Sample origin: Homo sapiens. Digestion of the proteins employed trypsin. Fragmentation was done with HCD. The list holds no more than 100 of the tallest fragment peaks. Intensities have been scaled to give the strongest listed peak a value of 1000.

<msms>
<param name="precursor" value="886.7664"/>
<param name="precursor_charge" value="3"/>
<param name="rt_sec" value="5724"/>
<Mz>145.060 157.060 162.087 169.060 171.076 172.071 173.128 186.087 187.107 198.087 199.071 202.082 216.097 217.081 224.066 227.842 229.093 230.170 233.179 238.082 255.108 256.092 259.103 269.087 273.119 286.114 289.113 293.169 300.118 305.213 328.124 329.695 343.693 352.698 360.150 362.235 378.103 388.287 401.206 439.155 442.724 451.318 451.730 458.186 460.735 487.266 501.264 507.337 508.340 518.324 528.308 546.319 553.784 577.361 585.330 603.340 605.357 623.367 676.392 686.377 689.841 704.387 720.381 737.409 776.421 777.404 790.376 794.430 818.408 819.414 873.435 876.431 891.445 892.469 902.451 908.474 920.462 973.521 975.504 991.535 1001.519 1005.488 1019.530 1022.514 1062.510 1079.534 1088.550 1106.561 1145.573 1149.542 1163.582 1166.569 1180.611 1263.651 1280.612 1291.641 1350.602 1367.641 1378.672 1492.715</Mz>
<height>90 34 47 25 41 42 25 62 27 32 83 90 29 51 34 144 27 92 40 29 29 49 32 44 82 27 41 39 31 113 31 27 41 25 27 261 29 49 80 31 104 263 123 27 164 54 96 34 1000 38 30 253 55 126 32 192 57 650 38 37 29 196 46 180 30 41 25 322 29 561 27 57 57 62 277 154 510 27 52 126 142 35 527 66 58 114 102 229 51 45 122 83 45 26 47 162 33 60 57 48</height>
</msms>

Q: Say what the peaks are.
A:
451.318,y1 +K[TMTpro]
508.340,y2 +G
623.367,y3 +N[Deamidated]
737.409,y4 +N
794.430,y5 +G
908.474,y6 +N
1022.514,y7 +N
1079.534,y8 +G
1166.569,y9 +S
1280.612,y10 +N
1367.641,y11 +S
362.235,b1 +[TMTpro]-G
546.319,b3 +PS
603.340,b4 +G
704.387,b5 +T
819.414,b6 +D
920.462,b7 +T
1019.530,b8 +V
1106.561,b9 +S
1163.582,b10 +G
1291.641,b11 +Q
1378.672,b12 +S
1492.715,b13 +N
605.357,y3-H2O
720.381,y4-NH3
777.404,y5-NH3
891.445,y6-NH3
1005.488,y7-NH3
1062.510,y8-NH3
1149.542,y9-NH3
528.308,b3-H2O
585.330,b4-H2O
686.377,b5-H2O
902.451,b7-H2O
1001.519,b8-H2O
1088.550,b9-H2O
1145.573,b10-H2O
518.324,a3
676.392,a5
892.469,a7
991.535,a8
1263.651,a11
145.060,SG internal
172.071,GN internal
186.087,GQ internal
187.107,VS internal
198.087,QS-H2O internal
199.071,TD-H2O internal
202.082,SN internal
216.097,QS internal
217.081,TD internal
229.093,NN internal
255.108,SGQ-H2O internal
259.103,NSG internal
273.119,SGQ internal
286.114,GNN internal
289.113,SNS internal
360.150,SGQS internal
458.186,PSGTD internal
305.213,cleaved tag

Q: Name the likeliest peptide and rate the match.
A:
* [TMTpro]-GPSGTDTVSGQSNSGNNGNN[Deamidated]GK[TMTpro] (0.99)

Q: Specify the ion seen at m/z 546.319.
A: Peak at m/z 546.319, assigned b3: the first 3 residues (GPS), charge 1+.

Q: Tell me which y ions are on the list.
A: y1, y2, y3, y4, y5, y6, y7, y8, y9, y10 and y11.

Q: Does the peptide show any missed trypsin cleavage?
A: The peptide contains none.

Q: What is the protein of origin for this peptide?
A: Trinucleotide repeat-containing gene 6B protein (TNRC6B, Q9UPQ9), residues 430 to 451.